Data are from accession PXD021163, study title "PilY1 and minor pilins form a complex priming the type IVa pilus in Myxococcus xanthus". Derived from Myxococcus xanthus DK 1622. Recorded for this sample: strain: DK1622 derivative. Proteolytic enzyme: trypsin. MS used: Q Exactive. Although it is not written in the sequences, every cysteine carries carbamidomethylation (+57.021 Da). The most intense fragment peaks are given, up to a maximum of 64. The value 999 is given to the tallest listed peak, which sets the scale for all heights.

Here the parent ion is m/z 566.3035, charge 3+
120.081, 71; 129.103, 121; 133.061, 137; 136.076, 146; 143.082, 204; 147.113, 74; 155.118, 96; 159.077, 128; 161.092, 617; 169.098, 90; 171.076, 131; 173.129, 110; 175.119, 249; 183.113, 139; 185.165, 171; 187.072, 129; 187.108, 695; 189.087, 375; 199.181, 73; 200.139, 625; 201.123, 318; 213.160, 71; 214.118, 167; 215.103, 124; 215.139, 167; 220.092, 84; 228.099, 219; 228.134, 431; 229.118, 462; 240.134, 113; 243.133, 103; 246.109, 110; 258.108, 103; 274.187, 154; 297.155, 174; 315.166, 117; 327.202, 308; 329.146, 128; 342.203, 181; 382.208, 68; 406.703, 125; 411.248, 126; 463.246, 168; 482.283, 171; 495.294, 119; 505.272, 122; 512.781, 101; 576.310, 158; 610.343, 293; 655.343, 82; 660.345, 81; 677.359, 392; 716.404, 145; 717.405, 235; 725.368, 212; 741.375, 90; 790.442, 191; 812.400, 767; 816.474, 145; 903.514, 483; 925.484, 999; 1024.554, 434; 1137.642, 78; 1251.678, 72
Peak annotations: y1 175.12; y2 274.19; y3 411.25; y4 482.28; y5 610.34; y6 725.37; y7 812.40; y7^2 406.70; y8 925.48; y8^2 463.25; y9 1024.55; y9^2 512.78; y10 1137.64; y11 1251.68; b2 189.09; b3 246.11; b2-H2O 171.08; b3-H2O 228.10; b4-H2O 329.15; b7-H2O 655.34; a2 161.09; GT internal 159.08; TV-CO internal 173.13; TV-H2O internal 183.11; LV-CO internal 185.17; NL-CO internal 200.14; TV internal 201.12; LV internal 213.16; VN internal 214.12; NL internal 228.13; TVN-H2O internal 297.16; TVN internal 315.17; VNL internal 327.20
Hits:
1. TSGTVNLVLSDQAHVR [0.99]
Modified residues: none; Calculated monoisotopic mass: 1695.8904 Da; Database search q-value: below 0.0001; Neutral mass: 1695.889 Da